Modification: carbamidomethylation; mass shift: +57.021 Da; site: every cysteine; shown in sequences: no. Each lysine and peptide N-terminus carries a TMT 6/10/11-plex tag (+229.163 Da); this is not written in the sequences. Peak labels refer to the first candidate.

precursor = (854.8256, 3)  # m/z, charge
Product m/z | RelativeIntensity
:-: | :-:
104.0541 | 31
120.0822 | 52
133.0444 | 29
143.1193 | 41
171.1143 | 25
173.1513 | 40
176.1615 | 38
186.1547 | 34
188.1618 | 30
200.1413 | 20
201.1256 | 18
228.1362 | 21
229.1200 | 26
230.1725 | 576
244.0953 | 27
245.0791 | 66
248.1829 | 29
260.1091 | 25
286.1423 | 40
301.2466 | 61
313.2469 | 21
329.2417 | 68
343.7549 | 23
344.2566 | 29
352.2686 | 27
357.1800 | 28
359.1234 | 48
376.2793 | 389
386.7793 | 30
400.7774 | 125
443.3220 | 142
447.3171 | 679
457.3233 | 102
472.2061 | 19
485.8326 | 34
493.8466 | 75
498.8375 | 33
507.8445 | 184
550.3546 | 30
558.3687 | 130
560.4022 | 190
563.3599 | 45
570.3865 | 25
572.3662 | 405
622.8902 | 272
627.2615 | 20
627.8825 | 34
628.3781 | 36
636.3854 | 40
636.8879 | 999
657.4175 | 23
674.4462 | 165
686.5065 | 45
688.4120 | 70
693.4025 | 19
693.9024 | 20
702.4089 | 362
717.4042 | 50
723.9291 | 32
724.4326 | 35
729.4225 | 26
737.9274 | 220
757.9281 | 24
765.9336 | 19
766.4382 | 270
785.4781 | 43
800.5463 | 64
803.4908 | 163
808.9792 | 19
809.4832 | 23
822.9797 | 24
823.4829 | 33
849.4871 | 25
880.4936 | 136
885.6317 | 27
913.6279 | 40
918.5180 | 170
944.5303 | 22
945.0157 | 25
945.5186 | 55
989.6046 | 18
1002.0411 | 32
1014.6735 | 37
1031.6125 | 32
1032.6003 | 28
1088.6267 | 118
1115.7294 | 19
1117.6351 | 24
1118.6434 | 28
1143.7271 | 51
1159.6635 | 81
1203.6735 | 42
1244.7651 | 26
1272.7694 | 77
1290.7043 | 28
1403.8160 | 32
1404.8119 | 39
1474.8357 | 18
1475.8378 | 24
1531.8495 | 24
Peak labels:
- y1+, 376.2793
- y2+, 447.3171
- y3+, 560.4022
- y4+, 674.4462
- y5+, 803.4908
- y6+, 918.5180
- y7+, 1031.6125
- y8+, 1088.6267
- y9+, 1159.6635
- y10+, 1290.7043
- b1+, 329.2417
- b2+, 686.5065
- b2++, 343.7549
- b3+, 800.5463
- b3++, 400.7774
- b4+, 913.6279
- b4++, 457.3233
- b5+, 1014.6735
- b5++, 507.8445
- b6+, 1143.7271
- b6++, 572.3662
- b7+, 1272.7694
- b7++, 636.8879
- b8+, 1403.8160
- b8++, 702.4089
- b9+, 1474.8357
- b9++, 737.9274
- b10++, 766.4382
- b11++, 822.9797
- b12++, 880.4936
- b13++, 945.0157
- b14++, 1002.0411
- y4-NH3+, 657.4175
- y5-H2O+, 785.4781
- b5-H2O++, 498.8375
- b6-H2O++, 563.3599
- b7-H2O++, 627.8825
- b7-NH3++, 628.3781
- b8-H2O++, 693.4025
- b8-NH3++, 693.9024
- b10-NH3++, 757.9281
- a1+, 301.2466
- a4+, 885.6317
- a6+, 1115.7294
- a7+, 1244.7651
- internal-GL-CO, 143.1193
- internal-GL, 171.1143
- internal-NL-CO, 200.1413
- internal-LD-CO, 201.1256
- internal-NL, 228.1362
- internal-LD, 229.1200
- internal-EN, 244.0953
- internal-DE, 245.0791
- internal-MAG, 260.1091
- internal-GLD, 286.1423
- internal-ENI, 357.1800
- internal-DEN, 359.1234
- internal-LDEN, 472.2061
- immonium M, 104.0541
- intact tag, 230.1725
- b11++ isotope, 823.4829
- b13++ isotope, 945.5186
- b8+ isotope, 1404.8119
- b9+ isotope, 1475.8378
Leading candidate: VKNLTEEMAGLDENIAK
P(correct): 0.99
Runners-up: n/a
Mods: only the fixed ones
Formula: C103[13C]12H195N24[15N]3O35S
Theoretical neutral mass: 2561.4343 Da
Precursor error: +8.1 ppm
Intensity explained: 81%
Bond coverage: 16 of 16
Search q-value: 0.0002
Order not shown by the fragments: none

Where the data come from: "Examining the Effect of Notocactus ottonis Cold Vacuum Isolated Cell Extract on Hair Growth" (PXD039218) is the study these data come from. Protease: trypsin. The instrument was Q Exactive, and the fragmentation method was HCD.